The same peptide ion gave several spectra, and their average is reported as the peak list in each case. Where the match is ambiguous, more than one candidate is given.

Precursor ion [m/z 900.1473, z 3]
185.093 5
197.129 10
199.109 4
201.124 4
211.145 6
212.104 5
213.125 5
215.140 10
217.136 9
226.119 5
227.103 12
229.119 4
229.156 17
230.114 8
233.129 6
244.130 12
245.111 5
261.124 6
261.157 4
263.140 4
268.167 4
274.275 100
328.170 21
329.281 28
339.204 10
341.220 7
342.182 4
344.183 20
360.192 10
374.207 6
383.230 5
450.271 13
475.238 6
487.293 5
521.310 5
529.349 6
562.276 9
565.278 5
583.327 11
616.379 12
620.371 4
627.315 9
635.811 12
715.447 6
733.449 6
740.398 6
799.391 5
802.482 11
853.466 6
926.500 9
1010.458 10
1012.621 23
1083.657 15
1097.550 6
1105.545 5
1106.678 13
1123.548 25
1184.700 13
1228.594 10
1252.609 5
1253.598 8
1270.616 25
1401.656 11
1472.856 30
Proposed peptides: {"VGFNFTTDQLFMLTALPSVSGALLR": 0.99}
Modified residues: none | Chemical formula: C124H196N30O35S | Calculated monoisotopic mass: 2697.4200 Da | Share of listed intensity explained: 31% | From protein: Nitrate/nitrite antiporter NarK (narK, P10903) | Organism: Escherichia coli
Peak assignments:
226.12 → internal VSG-H2O
244.13 → internal VSG
383.23 → internal TALP
450.27 → y9++
529.35 → y5
565.28 → b5
616.38 → y6
715.45 → y7
802.48 → y8
1010.46 → b9
1012.62 → y10
1083.66 → y11
1105.55 → b10-H2O
1123.55 → b10
1184.70 → y12
1252.61 → b11-H2O
1253.60 → b11-NH3
1270.62 → b11
1401.66 → b12

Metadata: Source organism: Escherichia coli. Frag. method: HCD.